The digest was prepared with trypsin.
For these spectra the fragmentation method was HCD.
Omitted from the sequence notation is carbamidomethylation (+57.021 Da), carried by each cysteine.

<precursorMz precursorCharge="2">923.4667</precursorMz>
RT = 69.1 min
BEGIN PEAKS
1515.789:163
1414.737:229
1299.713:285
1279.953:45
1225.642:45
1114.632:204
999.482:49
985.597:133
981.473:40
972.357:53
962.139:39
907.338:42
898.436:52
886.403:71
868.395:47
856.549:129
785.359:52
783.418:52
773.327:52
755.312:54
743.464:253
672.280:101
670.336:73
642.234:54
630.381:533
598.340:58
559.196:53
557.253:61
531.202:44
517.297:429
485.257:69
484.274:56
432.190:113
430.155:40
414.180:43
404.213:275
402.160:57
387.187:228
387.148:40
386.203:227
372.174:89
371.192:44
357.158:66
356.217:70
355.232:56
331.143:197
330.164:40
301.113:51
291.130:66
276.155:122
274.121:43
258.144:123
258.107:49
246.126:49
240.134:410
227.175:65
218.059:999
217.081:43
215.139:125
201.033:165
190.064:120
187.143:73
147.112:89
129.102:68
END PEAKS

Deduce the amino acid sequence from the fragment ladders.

Neutral precursor mass: 1844.919 Da, from m/z 923.4667 at charge 2+.

y ions, from the C-terminus, starting at water plus a proton (19.018):
y1 147.112: +128.094 = K
y2 276.155: +129.043 = E
y3 404.213: +128.058 = Q
y4 517.297: +113.084 = L/I
y5 630.381: +113.084 = L/I
y6 743.464: +113.083 = L/I
y7 856.549: +113.085 = L/I
y8 985.597: +129.048 = E
y9 1114.632: +129.035 = E
y11 1299.713: +185.081 = a gap that may be A + N, or G + Q (this step gives no order)
y12 1414.737: +115.024 = D
y13 1515.789: +101.052 = T
Difference between MH+ and the last y ion: 330.14 = an unassigned stretch

b series, reading in from the N-terminus, initial value a proton (1.007):
b2 218.059: +217.052 = a gap that may be C(+57.02) + G (this step gives no order)
b3 331.143: +113.084 = L/I
b4 432.190: +101.047 = T

Putting the steps together: (217.052 Da)LTD(185.081 Da)EELLLLQEK. This is not a full sequence. Each L may be isoleucine.

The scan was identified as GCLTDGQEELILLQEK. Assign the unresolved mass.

217.052: GC[+57.0215], 217.052 by calculation
185.081: GQ, 185.080 by calculation
Whole peptide: calculated 1844.919 Da, measured 1844.919.

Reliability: 99%
Fragment assignments:
ion	m/z
y(1)-H2O	129.102
y(1)	147.112
internal LT-CO	187.143
a(2)	190.064
internal LT	215.139
internal TD	217.081
b(2)	218.059
internal LI	227.175
internal CL-CO	246.126
internal QE	258.107
y(2)-H2O	258.144
internal CL	274.121
y(2)	276.155
internal DGQ	301.113
internal LTD	330.164
b(3)	331.143
internal LLQ	355.232
internal ELI	356.217
internal LQE	371.192
internal EEL	372.174
y(3)-H2O	386.203
internal QEE	387.148
y(3)-NH3	387.187
internal TDGQ	402.160
y(3)	404.213
b(4)-H2O	414.180
internal DGQE	430.155
b(4)	432.190
internal LLQE	484.274
internal EELI	485.257
y(4)	517.297
y(5)	630.381
y(6)	743.464
y(7)	856.549
y(8)	985.597
y(9)	1114.632
y(11)	1299.713
y(12)	1414.737
y(13)	1515.789